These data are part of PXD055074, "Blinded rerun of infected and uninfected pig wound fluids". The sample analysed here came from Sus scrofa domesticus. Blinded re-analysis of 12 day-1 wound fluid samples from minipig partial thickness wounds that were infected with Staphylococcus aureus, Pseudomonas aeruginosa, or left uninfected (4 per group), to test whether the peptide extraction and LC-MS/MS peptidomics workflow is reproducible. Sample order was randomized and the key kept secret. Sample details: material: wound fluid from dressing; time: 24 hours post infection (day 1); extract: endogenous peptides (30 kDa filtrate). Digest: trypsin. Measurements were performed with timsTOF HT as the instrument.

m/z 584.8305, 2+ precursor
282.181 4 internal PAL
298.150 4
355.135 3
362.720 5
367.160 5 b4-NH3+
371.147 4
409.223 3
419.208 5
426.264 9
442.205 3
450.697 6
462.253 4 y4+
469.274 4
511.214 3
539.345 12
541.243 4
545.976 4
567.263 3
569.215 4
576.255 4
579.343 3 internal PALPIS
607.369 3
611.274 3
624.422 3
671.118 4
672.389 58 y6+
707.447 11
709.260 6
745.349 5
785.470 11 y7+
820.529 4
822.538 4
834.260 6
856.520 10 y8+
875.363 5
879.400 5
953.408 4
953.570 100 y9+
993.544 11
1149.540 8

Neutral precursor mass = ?
1167.646 Da, from (m/z − 1.00728) × 2.

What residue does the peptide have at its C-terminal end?
The residue is aspartate (D).

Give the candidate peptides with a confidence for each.
SQPALPISKID, probability 99%

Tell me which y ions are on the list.
y4, y6, y7, y8 and y9.